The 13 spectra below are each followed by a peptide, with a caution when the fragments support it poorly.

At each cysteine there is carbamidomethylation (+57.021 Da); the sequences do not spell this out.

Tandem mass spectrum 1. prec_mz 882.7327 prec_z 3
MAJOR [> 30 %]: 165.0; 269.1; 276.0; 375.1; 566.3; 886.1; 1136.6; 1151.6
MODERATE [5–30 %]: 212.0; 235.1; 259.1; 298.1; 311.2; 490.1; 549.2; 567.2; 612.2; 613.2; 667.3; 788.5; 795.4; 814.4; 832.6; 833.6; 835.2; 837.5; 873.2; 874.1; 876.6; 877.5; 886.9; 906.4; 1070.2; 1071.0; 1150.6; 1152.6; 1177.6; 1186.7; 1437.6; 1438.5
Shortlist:
- M(ox)QVDQEEPHVEEQQQQTPAENK(+8), 99%
Modified residues: oxidation on M1 and a heavy SILAC label on K22
Monoisotopic mass: 2645.1755 Da
Protein match: Heat shock 70 kDa protein 4 (HSPA4, P34932)
Species: Homo sapiens
Marked peaks: 235.1: y4++, 259.1: b2-NH3+, 269.1: y2+, 276.0: b2+, 375.1: b3+, 490.1: b4+, 549.2: y5-NH3+, 566.3: y5+, 567.2: y5+ 13C, 667.3: y6+, 795.4: y7+, 837.5: y14++, 886.1: y15++, 906.4: y8-NH3+, 1136.6: y19++, 1437.6: y12+, 1438.5: y12+ 13C

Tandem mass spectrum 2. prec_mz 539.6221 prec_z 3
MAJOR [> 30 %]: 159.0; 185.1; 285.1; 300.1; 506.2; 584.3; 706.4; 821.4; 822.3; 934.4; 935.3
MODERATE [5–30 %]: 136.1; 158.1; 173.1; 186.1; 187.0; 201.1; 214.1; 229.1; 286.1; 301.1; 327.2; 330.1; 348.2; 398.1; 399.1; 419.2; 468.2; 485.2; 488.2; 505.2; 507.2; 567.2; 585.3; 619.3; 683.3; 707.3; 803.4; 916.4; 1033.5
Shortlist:
- DALVNAVIDSLSAYR(+10), 99%
Modified residues: a heavy SILAC label on R15
Monoisotopic mass: 1615.8445 Da
Protein match: Protein transport protein Sec24A (SEC24A, O95486)
Species: Homo sapiens
Marked peaks: 136.1: imm. Y, 159.0: a2+, 185.1: y1+, 187.0: b2+, 201.1: y3-H2O++, 300.1: b3+, 330.1: y2-H2O+, 348.2: y2+, 399.1: b4+, 419.2: y3+, 468.2: y8++, 485.2: a5+, 488.2: y4-H2O+, 506.2: y4+, 507.2: y4+ 13C, 567.2: b6-NH3+, 584.3: b6+, 585.3: b6+ 13C, 619.3: y5+, 683.3: b7+, 706.4: y6+, 707.3: y6+ 13C, 803.4: y7-H2O+, 821.4: y7+, 822.3: y7+ 13C, 916.4: y8-H2O+, 934.4: y8+, 935.3: y8+ 13C, 1033.5: y9+

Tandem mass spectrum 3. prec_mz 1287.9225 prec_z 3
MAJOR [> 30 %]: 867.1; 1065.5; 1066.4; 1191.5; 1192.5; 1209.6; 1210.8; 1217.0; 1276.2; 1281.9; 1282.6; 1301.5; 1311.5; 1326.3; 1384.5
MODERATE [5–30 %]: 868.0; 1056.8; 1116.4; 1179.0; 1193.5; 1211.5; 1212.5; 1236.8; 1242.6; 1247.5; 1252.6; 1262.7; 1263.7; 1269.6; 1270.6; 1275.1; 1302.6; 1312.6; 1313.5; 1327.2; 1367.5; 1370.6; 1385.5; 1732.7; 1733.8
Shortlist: unknown

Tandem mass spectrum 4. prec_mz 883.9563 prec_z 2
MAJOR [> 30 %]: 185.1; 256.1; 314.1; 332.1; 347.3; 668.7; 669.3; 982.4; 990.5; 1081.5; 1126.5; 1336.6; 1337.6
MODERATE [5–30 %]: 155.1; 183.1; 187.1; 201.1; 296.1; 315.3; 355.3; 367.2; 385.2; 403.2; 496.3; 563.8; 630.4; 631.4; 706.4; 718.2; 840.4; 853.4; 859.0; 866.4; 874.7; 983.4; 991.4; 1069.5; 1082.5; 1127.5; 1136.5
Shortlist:
- ESDVPLK(+8)TEEFEVTK(+8), 99%
Modified residues: a heavy SILAC label on K7 and a heavy SILAC label on K15
Monoisotopic mass: 1765.8957 Da
Protein match: Myeloid-derived growth factor (MYDGF, Q969H8)
Species: Homo sapiens
Marked peaks: 155.1: y1+, 256.1: y2+, 314.1: b3-H2O+, 332.1: b3+, 355.3: y3+, 403.2: a4+, 563.8: y9++, 668.7: y11++, 874.7: precursor-H2O++, 990.5: y8+, 991.4: y8+ 13C, 1126.5: y9+, 1127.5: y9+ 13C, 1136.5: b10+, 1336.6: y11+, 1337.6: y11+ 13C

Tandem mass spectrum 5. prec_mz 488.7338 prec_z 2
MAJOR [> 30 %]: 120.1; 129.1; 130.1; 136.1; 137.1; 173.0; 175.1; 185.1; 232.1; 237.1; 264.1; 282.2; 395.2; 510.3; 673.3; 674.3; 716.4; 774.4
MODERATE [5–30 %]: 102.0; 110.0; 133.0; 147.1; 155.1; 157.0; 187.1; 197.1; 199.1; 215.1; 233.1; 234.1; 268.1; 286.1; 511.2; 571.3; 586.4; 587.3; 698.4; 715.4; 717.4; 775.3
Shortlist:
- DSTYDLPR(+10), 99%
Modified residues: a heavy SILAC label on R8
Monoisotopic mass: 975.4537 Da
Protein match: GRB2-associated-binding protein 2 (GAB2, Q9UQC2)
Species: Homo sapiens
Marked peaks: 136.1: imm. Y, 175.1: a2+, 185.1: y1+, 264.1: y2-H2O+, 282.2: y2+, 286.1: b3-H2O+, 395.2: y3+, 510.3: y4+, 511.2: y4+ 13C, 673.3: y5+, 674.3: y5+ 13C, 774.4: y6+, 775.3: y6+ 13C

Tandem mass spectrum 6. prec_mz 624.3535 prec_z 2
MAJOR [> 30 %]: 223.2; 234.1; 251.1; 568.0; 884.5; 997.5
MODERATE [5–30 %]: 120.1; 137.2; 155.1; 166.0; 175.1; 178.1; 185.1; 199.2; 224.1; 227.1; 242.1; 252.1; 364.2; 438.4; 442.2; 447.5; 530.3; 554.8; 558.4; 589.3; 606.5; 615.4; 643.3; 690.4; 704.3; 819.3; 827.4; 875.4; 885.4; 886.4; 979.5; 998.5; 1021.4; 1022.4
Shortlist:
- LHLGHTFSLSK(+8), 99%
Modified residues: a heavy SILAC label on K11
Monoisotopic mass: 1246.6914 Da
Protein match: Leucine--tRNA ligase, cytoplasmic (LARS1, Q9P2J5)
Species: Homo sapiens
Marked peaks: 120.1: imm. F, 137.2: y1-H2O+, 155.1: y1+, 223.2: a2+, 242.1: y2+, 251.1: b2+, 364.2: b3+, 442.2: y4+, 447.5: b8++, 530.3: a5+, 558.4: b5+, 568.0: y10++, 589.3: y5+, 615.4: precursor-H2O++, 690.4: y6+, 827.4: y7+, 875.4: b8-H2O+, 884.5: y8+, 885.4: y8+ 13C, 979.5: y9-H2O+, 997.5: y9+, 998.5: y9+ 13C

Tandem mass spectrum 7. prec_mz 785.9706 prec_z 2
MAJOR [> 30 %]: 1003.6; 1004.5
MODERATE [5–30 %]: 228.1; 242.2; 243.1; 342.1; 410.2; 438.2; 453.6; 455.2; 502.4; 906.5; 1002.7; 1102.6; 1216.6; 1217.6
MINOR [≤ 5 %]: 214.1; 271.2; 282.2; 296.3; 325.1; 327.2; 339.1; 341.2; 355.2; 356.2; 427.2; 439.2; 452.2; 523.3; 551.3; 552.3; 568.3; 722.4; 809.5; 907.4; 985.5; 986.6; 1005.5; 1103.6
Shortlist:
- GALINVPPPFLGLPR(+10), 99%
Modified residues: a heavy SILAC label on R15
Monoisotopic mass: 1569.9271 Da
Protein match: Valine--tRNA ligase (VARS1, P26640)
Species: Homo sapiens
Marked peaks: 214.1: a3+, 242.2: b3+, 282.2: y2+, 327.2: a4+, 355.2: b4+, 502.4: y9++, 551.3: b6-NH3+, 568.3: b6+, 809.5: y7+, 906.5: y8+, 907.4: y8+ 13C, 1003.6: y9+, 1004.5: y9+ 13C, 1216.6: y11+, 1217.6: y11+ 13C

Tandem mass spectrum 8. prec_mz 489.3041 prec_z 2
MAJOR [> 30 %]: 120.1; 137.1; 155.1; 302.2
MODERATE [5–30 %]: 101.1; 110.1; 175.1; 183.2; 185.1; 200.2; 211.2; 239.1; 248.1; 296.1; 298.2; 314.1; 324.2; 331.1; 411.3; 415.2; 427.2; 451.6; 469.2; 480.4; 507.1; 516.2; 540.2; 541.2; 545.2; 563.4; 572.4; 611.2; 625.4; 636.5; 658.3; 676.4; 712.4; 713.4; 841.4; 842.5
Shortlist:
- K(+8)ESPLLFK(+8), 99%
Modified residues: a heavy SILAC label on K1 and a heavy SILAC label on K8
Monoisotopic mass: 976.5928 Da
Protein match: Moesin (MSN, P26038)
Species: Homo sapiens
Marked peaks: 120.1: imm. F, 137.1: y1-H2O+, 155.1: y1+, 248.1: b2-H2O+, 302.2: y2+, 415.2: y3+, 480.4: precursor-H2O++, 545.2: b5-H2O+, 563.4: b5+, 625.4: y5+, 658.3: b6-H2O+, 676.4: b6+, 712.4: y6+, 713.4: y6+ 13C, 841.4: y7+, 842.5: y7+ 13C

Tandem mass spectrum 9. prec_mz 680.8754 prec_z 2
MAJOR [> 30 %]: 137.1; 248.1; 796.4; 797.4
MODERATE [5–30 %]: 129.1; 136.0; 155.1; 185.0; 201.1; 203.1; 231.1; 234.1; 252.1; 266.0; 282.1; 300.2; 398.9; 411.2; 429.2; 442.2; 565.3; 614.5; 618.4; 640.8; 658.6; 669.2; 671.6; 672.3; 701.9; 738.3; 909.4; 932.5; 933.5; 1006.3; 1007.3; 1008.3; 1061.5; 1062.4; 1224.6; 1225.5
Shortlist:
- K(+8)YEK(+8)PQELSGR(+10), 99%
Modified residues: a heavy SILAC label on K1, a heavy SILAC label on K4 and a heavy SILAC label on R11
Monoisotopic mass: 1359.7357 Da
Protein match: Lysine-specific demethylase 2B (KDM2B, Q8NHM5)
Species: Homo sapiens
Marked peaks: 136.0: imm. Y, 185.0: y1+, 282.1: b2-H2O+, 300.2: b2+, 398.9: y7++, 411.2: b3-H2O+, 429.2: b3+, 442.2: y4+, 565.3: b4+, 796.4: y7+, 797.4: y7+ 13C, 932.5: y8+, 933.5: y8+ 13C, 1061.5: y9+, 1062.4: y9+ 13C, 1224.6: y10+

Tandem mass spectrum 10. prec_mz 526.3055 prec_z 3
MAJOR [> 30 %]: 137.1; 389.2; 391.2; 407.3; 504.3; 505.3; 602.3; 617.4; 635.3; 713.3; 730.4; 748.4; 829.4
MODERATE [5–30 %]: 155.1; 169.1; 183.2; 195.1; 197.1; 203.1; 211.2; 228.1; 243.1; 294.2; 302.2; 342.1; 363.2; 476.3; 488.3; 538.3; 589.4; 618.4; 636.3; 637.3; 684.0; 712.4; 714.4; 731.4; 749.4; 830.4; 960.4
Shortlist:
- IPPPVIMVQNVSFK(+8), 99%
Modified residues: a heavy SILAC label on K14
Monoisotopic mass: 1575.8938 Da
Protein match: ATP-binding cassette sub-family F member 2 (ABCF2, Q9UG63)
Species: Homo sapiens
Marked peaks: 137.1: y1-H2O+, 155.1: y1+, 183.2: a2+, 195.1: y3++, 203.1: b4++, 211.2: b2+, 302.2: y2+, 389.2: y3+, 476.3: a5+, 488.3: y4+, 504.3: b5+, 505.3: b5+ 13C, 589.4: a6+, 602.3: y5+, 617.4: b6+, 618.4: b6+ 13C, 635.3: y11++, 684.0: y12++, 713.3: y6-NH3+, 714.4: y6-NH3+ 13C, 730.4: y6+, 731.4: y6+ 13C, 748.4: b7+, 749.4: b7+ 13C, 829.4: y7+, 830.4: y7+ 13C, 960.4: y8+

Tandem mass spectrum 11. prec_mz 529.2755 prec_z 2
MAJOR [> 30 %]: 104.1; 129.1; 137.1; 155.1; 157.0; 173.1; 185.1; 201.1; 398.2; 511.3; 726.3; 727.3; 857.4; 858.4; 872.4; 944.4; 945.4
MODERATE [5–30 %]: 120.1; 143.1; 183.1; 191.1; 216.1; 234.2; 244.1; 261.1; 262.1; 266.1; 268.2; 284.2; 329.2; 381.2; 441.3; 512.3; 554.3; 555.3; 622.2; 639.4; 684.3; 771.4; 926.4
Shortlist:
- LSMSQLNEK(+8), 99%
Modified residues: a heavy SILAC label on K9
Monoisotopic mass: 1056.5365 Da
Protein match: ATP-dependent RNA helicase A (DHX9, Q08211)
Species: Homo sapiens
Marked peaks: 104.1: imm. M, 137.1: y1-H2O+, 155.1: y1+, 173.1: a2+, 183.1: b2-H2O+, 201.1: b2+, 266.1: y2-H2O+, 284.2: y2+, 381.2: y3-NH3+, 398.2: y3+, 511.3: y4+, 512.3: y4+ 13C, 622.2: y5-NH3+, 639.4: y5+, 726.3: y6+, 727.3: y6+ 13C, 857.4: y7+, 858.4: y7+ 13C, 926.4: y8-H2O+, 944.4: y8+, 945.4: y8+ 13C

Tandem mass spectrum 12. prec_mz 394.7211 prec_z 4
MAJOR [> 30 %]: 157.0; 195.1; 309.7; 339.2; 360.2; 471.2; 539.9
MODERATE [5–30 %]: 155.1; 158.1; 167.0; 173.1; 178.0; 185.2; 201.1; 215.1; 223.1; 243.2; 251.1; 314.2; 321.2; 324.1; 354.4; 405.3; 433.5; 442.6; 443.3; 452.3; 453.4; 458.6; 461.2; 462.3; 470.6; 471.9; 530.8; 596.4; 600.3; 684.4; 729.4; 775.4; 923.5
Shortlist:
- AIEALHGHELR(+10)PGR(+10), 99%
Modified residues: a heavy SILAC label on R11 and a heavy SILAC label on R14
Monoisotopic mass: 1574.8544 Da
Protein match: RNA-binding protein 14 (RBM14, Q96PK6)
Species: Homo sapiens
Marked peaks: 157.0: a2+, 185.2: y1+ or b2+, 309.7: y5++, 314.2: b3+, 321.2: y3-H2O+, 339.2: y3+, 360.2: y9+++, 471.2: y8++, 539.9: y9++, 596.4: y10++, 600.3: y5-H2O+, 729.4: y6-H2O+

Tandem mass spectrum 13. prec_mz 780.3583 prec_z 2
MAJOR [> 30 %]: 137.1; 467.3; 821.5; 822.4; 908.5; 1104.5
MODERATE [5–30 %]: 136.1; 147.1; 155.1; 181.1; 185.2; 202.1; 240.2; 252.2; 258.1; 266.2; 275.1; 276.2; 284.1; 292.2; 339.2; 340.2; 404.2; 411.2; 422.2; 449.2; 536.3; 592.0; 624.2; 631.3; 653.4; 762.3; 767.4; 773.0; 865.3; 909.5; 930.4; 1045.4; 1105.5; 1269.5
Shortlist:
- NSSS(ph)PVSPASVPGQR(+10), 75%
- NSS(ph)SPVSPASVPGQR(+10), 20%
These differ only in where the modification sits.
Protein match: Probable E3 ubiquitin-protein ligase IRF2BPL (IRF2BPL, Q9H1B7)
Species: Homo sapiens
Marked peaks under the best match: 185.2: y1+, 202.1: b2+, 411.2: y8++, 449.2: y4-H2O+, 467.3: y4+, 624.2: a6+, 653.4: y6+, 821.5: y8+, 822.4: y8+ 13C, 908.5: y9+, 909.5: y9+ 13C, 1104.5: y11+, 1105.5: y11+ 13C

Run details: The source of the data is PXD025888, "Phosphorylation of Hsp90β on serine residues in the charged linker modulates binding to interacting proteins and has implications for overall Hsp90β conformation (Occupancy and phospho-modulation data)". Sampled organism(s): Homo sapiens. Which instrument? Orbitrap Fusion. The fragment scans are low resolution (about ±0.5 m/z).